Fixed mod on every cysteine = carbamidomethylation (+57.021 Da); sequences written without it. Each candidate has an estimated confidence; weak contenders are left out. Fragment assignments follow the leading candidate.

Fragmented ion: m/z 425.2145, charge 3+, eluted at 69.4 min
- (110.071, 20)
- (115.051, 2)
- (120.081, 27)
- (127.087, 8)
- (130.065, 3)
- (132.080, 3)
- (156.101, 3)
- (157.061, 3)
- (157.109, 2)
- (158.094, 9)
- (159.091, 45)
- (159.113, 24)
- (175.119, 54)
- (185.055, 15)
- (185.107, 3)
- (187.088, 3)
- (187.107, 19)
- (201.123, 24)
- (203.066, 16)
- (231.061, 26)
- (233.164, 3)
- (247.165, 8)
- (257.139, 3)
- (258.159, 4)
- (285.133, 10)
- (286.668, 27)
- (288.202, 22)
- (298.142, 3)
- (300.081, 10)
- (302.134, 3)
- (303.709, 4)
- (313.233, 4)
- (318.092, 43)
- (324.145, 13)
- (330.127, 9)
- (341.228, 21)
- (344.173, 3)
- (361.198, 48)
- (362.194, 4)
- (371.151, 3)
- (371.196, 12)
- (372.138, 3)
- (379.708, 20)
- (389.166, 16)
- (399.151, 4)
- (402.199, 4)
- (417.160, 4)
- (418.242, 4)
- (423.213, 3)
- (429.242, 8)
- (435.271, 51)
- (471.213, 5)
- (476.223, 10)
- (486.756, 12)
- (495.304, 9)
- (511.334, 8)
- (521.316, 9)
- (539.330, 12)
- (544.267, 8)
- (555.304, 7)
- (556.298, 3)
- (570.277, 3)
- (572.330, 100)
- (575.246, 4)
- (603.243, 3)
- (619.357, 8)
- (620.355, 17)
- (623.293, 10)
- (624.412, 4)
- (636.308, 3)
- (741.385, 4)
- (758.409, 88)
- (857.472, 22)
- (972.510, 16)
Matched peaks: y1 +R 175.119, y2 +L 288.202, y3 +F 435.271, y4 +H 572.330, y4++ 286.668, y5 +W 758.409, y5++ 379.708, y6 +V 857.472, y6++ 429.242, y7 +D 972.510, y7++ 486.756, y8++ +N(+0.98) 544.267, b2 +VS 187.107, b3 +N(+0.98) 302.134, b4 +D 417.160, y1-H2O 157.109, y1-NH3 158.094, y3-NH3 418.242, y4-NH3 555.304, y5-NH3 741.385, y5-NH3++ 371.196, b4-H2O 399.151, a2 159.113, a4 389.166, SN(+0.98)-H2O internal 185.055, SN(+0.98) internal 203.066, N(+0.98)D internal 231.061, HF-CO internal 257.139, HF internal 285.133, SN(+0.98)D-H2O internal 300.081, SN(+0.98)D internal 318.092, WH internal 324.145, N(+0.98)DV internal 330.127, VWH internal 423.213, WHF internal 471.213, VWHF internal 570.277, imm H 110.071, imm F 120.081, imm W 159.091
Peptide call: VSN(+0.98)DVWHFLR (99%)
Molecular formula: C59H84N16O16
Calculated monoisotopic mass: 1272.6251 Da
Precursor mass error: -2.7 ppm
Share of listed intensity explained: 75%
Bond coverage: 8 of 9
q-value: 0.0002
Protein match: phosphoenolpyruvate carboxykinase (GTP) (DPMN_174514, A0A9D4E6I1)
Position in protein: 194-203
Taxon: Dreissena polymorpha
Measured neutral mass: 1272.622 Da

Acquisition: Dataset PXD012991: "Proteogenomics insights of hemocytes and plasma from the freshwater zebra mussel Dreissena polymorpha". The material is from Dreissena polymorpha. The proteins were cleaved with trypsin. Instrument of acquisition: Q Exactive.